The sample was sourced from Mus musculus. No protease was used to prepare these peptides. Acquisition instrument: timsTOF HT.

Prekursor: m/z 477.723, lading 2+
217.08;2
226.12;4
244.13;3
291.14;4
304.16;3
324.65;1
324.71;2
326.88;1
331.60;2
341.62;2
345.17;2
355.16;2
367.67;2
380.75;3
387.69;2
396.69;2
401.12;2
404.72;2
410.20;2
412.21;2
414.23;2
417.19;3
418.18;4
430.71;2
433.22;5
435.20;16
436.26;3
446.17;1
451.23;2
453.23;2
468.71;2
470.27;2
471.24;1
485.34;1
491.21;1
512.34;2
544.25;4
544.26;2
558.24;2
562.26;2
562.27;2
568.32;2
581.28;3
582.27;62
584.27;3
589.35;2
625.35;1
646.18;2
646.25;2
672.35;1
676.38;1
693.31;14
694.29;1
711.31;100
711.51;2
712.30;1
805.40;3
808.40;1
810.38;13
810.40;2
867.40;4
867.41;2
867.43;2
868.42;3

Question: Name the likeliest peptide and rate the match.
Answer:
- SGVEFREM	near certain

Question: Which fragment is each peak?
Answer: 226.12 is b3-H2O; 244.13 is b3; 355.16 is b4-H2O; 396.69 is y6-H2O 2+; 417.19 is y3-H2O; 433.22 is internal-EFR; 435.20 is y3; 468.71 is prec-H2O 2+; 562.26 is internal-EFRE; 582.27 is y4; 693.31 is y5-H2O; 694.29 is y5-NH3; 711.31 is y5; 805.40 is b7; 810.38 is y6; 867.40 is y7

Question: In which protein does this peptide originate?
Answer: Transcriptional regulator ATRX (Atrx, Q61687), residues 882 to 889.

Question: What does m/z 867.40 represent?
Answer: The signal at m/z 867.40 corresponds to y7, namely the last 7 residues (GVEFREM), charge 1+.

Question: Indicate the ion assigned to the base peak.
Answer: The peak at m/z 711.31 comes from y5, that is, the last 5 residues (EFREM), charge 1+.